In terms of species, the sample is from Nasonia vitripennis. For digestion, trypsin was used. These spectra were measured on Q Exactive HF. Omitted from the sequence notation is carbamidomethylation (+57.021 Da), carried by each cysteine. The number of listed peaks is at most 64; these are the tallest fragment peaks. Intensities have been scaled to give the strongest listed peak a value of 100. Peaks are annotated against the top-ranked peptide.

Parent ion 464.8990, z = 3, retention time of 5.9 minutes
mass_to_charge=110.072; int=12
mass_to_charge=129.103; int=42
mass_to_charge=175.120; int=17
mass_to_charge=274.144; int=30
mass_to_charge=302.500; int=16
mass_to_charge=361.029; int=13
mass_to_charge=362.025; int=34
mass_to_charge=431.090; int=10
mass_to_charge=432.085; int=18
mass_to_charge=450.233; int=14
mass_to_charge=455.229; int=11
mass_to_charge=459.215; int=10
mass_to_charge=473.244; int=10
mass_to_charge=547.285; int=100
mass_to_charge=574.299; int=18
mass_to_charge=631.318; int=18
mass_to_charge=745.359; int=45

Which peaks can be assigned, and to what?
mz,ion
175.120,y(1)
450.233,y(4)
547.285,y(5)
274.144,y(5)(2+)
473.244,b(5)
574.299,b(6)
631.318,b(7)
745.359,b(8)

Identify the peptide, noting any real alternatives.
RTGGTTGNTPTSSR
Est. probability: 99%

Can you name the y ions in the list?
y1, y4 and y5.

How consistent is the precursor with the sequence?
We calculate m/z 464.8990, so the error is -0.1 ppm.